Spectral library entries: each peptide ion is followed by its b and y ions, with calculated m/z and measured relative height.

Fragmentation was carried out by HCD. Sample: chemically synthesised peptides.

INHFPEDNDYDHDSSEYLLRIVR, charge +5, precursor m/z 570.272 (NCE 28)
175.119 | 90 "y_1",
228.134 | 40 "b_2",
256.634 | 40 "b_4(2+)",
305.161 | 60 "b_5(2+)",
365.193 | 350 "b_3",
369.682 | 180 "b_6(2+)",
385.274 | 20 "y_6(2+)",
427.196 | 140 "b_7(2+)",
466.806 | 200 "y_7(2+)",
496.604 | 220 "y_12(3+)",
512.262 | 460 "b_4",
531.327 | 60 "y_8(2+)",
534.946 | 200 "y_13(3+)",
541.731 | 40 "b_9(2+)",
574.843 | 80 "y_9(2+)",
589.300 | 420 "y_14(3+)",
609.314 | 20 "b_5",
618.359 | 310 "y_10(2+)",
627.643 | 599 "y_15(3+)",
665.657 | 719 "y_16(3+)",
675.872 | 370 "y_11(2+)",
703.999 | 999 "y_17(3+)",
738.357 | 70 "b_6",
744.402 | 240 "y_12(2+)",
747.014 | 200 "y_18(3+)",
779.365 | 350 "y_19(3+)",
801.915 | 170 "y_13(2+)",
828.387 | 150 "y_20(3+)",
853.384 | 60 "b_7",
883.447 | 80 "y_14(2+)",
940.961 | 60 "y_15(2+)",
1055.495 | 20 "y_17(2+)"

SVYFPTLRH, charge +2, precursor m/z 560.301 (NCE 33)
156.077 | 80 "y_1",
187.108 | 210 "b_2",
312.185 | 220 "y_5(2+)",
350.171 | 210 "b_3",
385.719 | 60 "y_6(2+)",
425.262 | 20 "y_3",
467.251 | 10 "y_7(2+)",
526.310 | 70 "y_4",
623.362 | 999 "y_5",
770.431 | 300 "y_6",
933.494 | 320 "y_7",
964.525 | 10 "b_8"

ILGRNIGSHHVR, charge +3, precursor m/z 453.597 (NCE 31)
175.119 | 130 "y_1",
206.127 | 60 "y_3(2+)",
227.175 | 30 "b_2",
274.187 | 80 "y_2",
274.656 | 90 "y_4(2+)",
318.172 | 30 "y_5(2+)",
346.683 | 20 "y_6(2+)",
411.246 | 240 "y_3",
460.246 | 10 "y_8(2+)",
474.772 | 20 "b_9(2+)",
543.302 | 30 "b_10(2+)",
548.305 | 60 "y_4",
554.341 | 40 "b_5",
566.808 | 769 "y_10(2+)",
592.836 | 30 "b_11(2+)",
623.350 | 999 "y_11(2+)",
635.337 | 50 "y_5",
692.359 | 80 "y_6",
724.446 | 30 "b_7",
805.443 | 10 "y_7",
811.478 | 70 "b_8",
919.486 | 20 "y_8",
948.537 | 40 "b_9"

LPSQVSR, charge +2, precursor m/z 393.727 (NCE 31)
175.119 | 80 "y_1",
211.144 | 50 "b_2",
262.151 | 60 "y_2",
337.185 | 579 "y_6(2+)",
361.219 | 130 "y_3",
489.278 | 270 "y_4",
576.310 | 999 "y_5",
673.363 | 490 "y_6"